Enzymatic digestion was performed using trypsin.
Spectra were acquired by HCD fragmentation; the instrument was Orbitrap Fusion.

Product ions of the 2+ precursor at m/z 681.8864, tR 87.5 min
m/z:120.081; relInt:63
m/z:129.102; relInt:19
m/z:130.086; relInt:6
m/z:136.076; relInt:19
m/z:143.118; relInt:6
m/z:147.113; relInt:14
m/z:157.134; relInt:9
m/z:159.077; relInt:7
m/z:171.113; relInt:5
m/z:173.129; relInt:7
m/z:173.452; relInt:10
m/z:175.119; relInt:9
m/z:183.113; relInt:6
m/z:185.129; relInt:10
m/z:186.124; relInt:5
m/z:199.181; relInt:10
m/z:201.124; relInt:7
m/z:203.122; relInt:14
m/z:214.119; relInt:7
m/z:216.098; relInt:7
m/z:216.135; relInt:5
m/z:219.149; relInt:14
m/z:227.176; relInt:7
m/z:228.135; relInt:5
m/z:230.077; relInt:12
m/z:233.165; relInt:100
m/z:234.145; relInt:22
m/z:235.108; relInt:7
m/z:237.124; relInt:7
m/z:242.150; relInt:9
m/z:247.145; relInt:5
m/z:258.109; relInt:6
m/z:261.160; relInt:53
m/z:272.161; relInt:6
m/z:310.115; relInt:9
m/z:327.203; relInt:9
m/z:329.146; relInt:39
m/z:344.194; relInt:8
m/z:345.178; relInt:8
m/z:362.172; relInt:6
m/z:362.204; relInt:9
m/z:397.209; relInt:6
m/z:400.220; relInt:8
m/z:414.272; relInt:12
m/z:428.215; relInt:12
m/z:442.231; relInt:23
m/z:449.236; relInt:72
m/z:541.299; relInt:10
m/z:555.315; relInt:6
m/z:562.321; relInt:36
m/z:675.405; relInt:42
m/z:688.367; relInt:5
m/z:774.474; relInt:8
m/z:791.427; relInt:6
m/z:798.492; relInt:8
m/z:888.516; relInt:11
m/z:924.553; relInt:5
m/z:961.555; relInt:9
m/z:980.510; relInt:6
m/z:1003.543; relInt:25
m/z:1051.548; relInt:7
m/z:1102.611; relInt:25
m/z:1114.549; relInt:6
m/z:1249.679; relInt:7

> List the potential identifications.
1. IFVDNVLISQSK - secure

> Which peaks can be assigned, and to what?
120.08,imm. F
129.10,y_1-H2O
130.09,y_1-NH3
147.11,y_1
173.13,int. IS-CO
183.11,int. IS-H2O
186.12,int. NV-CO
199.18,int. LI-CO
201.12,int. IS
214.12,int. NV
216.10,int. SQ
216.14,y_2-H2O
219.15,int. FV-CO
227.18,int. LI
230.08,int. DN
233.17,a_2
234.15,y_2
247.15,int. FV
261.16,b_2
327.20,int. NVL
329.15,int. VDN
344.19,y_3-H2O
345.18,y_3-NH3
362.17,int. FVD
362.20,y_3
428.22,int. VDNV
442.23,int. DNVL
449.24,y_4
562.32,y_5
675.41,y_6
688.37,b_6
774.47,y_7
888.52,y_8
1003.54,y_9
1102.61,y_10
1249.68,y_11

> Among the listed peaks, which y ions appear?
y1, y2, y3, y4, y5, y6, y7, y8, y9, y10 and y11.